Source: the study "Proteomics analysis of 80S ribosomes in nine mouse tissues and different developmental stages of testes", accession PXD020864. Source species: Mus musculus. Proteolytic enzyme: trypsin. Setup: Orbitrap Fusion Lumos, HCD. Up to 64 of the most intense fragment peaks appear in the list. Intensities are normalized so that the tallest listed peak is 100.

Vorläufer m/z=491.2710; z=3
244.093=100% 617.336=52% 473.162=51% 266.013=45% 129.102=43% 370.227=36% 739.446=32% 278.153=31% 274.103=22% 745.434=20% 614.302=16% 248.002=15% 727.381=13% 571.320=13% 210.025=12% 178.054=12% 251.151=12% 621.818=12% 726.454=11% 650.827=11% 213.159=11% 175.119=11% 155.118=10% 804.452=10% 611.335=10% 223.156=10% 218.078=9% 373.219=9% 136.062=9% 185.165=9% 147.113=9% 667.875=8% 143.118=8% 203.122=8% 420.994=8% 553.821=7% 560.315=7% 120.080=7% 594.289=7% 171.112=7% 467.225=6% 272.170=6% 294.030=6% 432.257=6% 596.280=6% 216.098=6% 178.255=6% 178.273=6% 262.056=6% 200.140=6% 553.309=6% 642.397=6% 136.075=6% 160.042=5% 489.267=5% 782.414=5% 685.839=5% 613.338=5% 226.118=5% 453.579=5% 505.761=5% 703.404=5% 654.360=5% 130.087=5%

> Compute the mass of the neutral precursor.
Take the m/z, subtract 1.00728, multiply what remains by 3, and you get 1470.791 Da.

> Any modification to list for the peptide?
None.

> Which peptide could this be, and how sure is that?
  HLDTFLKGQSGLR, 99%

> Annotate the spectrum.
617.34 y6+; 745.43 y7+; 727.38 b6+; 251.15 b2+; 175.12 y1+; 611.34 y11++; 223.16 a2+; 373.22 y7++; 667.88 y12++; 553.82 y10++; 560.32 y5+; 120.08 imm F; 467.23 b4+; 432.26 y4+; 596.28 b5-H2O+

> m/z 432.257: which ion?
Peak at m/z 432.257, assigned y4+: the last 4 residues (SGLR), charge 1+.

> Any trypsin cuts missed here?
It contains 1, located after K7.